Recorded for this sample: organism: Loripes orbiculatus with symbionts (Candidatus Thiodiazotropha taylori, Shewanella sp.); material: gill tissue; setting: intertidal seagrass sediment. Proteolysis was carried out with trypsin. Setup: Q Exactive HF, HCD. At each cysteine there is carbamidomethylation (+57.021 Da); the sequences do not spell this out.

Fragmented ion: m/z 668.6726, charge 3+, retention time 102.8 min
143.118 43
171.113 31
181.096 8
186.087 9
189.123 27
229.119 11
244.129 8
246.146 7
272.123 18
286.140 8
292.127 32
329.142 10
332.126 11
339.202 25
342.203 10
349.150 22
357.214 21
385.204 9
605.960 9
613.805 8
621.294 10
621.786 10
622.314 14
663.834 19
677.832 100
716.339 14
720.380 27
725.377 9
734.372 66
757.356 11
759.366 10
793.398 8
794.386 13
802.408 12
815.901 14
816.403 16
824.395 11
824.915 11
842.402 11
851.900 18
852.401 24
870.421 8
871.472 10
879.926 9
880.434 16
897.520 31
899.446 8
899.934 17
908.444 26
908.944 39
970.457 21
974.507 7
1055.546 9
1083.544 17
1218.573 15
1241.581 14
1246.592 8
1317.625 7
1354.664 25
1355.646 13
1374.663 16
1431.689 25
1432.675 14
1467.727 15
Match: IN[Deamidated]GVGGVDEIRDQIYQGLG
ID confidence: confident
Matched intensity: 48%
Bond coverage: 10 of 18
From protein: Adenylate kinase (adk, A0A9E4U0F0)
Peak labels: y2 +LG = 189.12 | y3 +G = 246.15 | b2 +IN[Deamidated] = 229.12 | b3 +G = 286.14 | b4 +V = 385.20 | b9 = 842.40 | b12^2 +IRD = 613.81 | b13 +Q = 1354.66 | b13^2 = 677.83 | b14 +I = 1467.73 | b14^2 = 734.37 | b15^2 +Y = 815.90 | b16^2 +Q = 879.93 | b17^2 +G = 908.44 | y2-H2O = 171.11 | b14-H2O^2 = 725.38 | b17-H2O^2 = 899.45 | b17-NH3^2 = 899.93 | a4 = 357.21 | N[Deamidated]GV internal = 272.12 | N[Deamidated]GVG internal = 329.14 | YQG internal = 349.15 | b15^2 M+1 = 816.40 | b16^2 M+1 = 880.43 | b17^2 M+1 = 908.94